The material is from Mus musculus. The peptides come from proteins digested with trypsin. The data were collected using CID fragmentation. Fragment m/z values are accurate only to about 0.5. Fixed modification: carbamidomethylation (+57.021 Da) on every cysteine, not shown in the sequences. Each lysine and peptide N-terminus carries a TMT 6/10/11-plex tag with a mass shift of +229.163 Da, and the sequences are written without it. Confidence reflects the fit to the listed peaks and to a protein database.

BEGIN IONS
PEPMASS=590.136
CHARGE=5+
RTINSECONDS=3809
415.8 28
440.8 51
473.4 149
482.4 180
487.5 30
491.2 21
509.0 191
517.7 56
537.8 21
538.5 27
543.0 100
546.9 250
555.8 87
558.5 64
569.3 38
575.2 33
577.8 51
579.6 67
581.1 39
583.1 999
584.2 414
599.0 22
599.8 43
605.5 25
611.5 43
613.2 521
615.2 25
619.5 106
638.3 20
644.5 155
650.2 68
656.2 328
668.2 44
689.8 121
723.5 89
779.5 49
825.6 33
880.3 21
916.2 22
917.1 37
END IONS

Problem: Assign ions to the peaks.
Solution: 473.4 is y(2) +PK; 509.0 is y(5)^2+ +ADK; 613.2 is y(13)^3+; 656.2 is y(14)^3+ +E; 689.8 is y(15)^3+ +T; 723.5 is y(16)^3+ +T; 487.5 is b(3) +GLS; 779.5 is b(5) +YE

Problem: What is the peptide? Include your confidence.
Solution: GLSYETTESPRPVGQVADKPK
Confidence in the match: 99%

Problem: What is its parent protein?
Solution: Reticulon-1 (Rtn1, Q8K0T0), residues 365 to 385.